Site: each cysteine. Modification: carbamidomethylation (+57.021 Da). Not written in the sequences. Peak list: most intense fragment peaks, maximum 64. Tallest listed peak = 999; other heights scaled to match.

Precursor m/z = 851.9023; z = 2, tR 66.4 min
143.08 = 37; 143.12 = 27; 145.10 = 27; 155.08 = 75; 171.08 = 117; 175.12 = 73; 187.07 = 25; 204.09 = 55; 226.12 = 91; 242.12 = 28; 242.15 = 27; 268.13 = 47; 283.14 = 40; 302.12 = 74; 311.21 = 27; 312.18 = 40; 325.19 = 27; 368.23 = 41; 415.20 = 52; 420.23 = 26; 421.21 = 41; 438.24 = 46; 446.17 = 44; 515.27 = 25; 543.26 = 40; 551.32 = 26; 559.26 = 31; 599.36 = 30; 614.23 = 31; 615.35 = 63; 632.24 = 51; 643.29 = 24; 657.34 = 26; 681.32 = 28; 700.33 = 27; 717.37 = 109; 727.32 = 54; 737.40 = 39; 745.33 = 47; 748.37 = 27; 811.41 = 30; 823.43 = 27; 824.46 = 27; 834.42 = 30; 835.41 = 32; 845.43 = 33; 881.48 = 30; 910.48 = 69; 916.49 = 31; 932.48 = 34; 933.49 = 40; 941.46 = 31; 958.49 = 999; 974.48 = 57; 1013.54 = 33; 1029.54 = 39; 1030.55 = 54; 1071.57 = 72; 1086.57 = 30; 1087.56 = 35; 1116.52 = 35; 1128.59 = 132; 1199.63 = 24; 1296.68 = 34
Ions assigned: 143.08 [internal GP(ox)-CO], 171.08 [internal GP(ox)], 175.12 [y1], 187.07 [b2], 242.12 [internal GP(ox)A], 242.15 [internal AGI], 415.20 [internal P(ox)GLM], 543.26 [internal P(ox)GLMGA], 614.23 [b7-H2O], 632.24 [b7], 681.32 [b8-CH4SO], 717.37 [y7], 727.32 [b8-H2O], 745.33 [b8], 845.43 [y9], 941.46 [y10-NH3], 958.49 [y10], 1071.57 [y11], 1128.59 [y12], 1199.63 [y13]
Ranking:
1. GEM(ox)GP(ox)AGIP(ox)GAP(ox)GLMGAR: 30%
2. GEM(ox)GP(ox)AGIP(ox)GAPGLM(ox)GAR: 5%
3. other: 65%
The doubt is over which residue is modified.
Measured neutral mass: 1701.790 Da

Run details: The sample was obtained from Homo sapiens. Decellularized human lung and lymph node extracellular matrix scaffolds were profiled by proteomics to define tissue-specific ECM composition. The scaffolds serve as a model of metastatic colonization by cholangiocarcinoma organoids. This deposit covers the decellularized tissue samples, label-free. Conditions of this sample: material: decellularized lung tissue. Protein cleavage by trypsin. The instrument was Orbitrap Fusion Lumos, and the fragmentation method was HCD.